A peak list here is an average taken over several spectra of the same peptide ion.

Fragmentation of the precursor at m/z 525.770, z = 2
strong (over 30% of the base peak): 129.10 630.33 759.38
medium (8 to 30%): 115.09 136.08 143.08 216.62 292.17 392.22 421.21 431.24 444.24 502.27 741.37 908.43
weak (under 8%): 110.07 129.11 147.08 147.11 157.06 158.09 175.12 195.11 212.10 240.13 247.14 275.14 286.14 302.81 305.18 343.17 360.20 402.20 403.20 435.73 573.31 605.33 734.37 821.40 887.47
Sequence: YKEGAAAGGAR, 99%
Formula: C44H71N15O15
Monoisotopic mass: 1049.5254 Da
Cleavages seen: 9 of 10
Source protein: GTP pyrophosphokinase (relA, P0AG20)
Residues: 357-367
Order taken from the database: none
Ion assignments: 115.09 -> internal AA-CO | 136.08 -> Imm-Y | 143.08 -> internal AA | 158.09 -> y1-NH3 | 175.12 -> y1 | 275.14 -> b5++ | 292.17 -> b2 | 343.17 -> y4-NH3 | 360.20 -> y4 | 403.20 -> b9++ | 421.21 -> b3 | 431.24 -> y5 | 435.73 -> y10-NH3++ | 444.24 -> y10++ | 502.27 -> y6 | 573.31 -> y7 | 630.33 -> y8 | 741.37 -> y9-H2O | 759.38 -> y9 | 887.47 -> y10

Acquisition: The specimen is from Escherichia coli. Precursors were fragmented using HCD.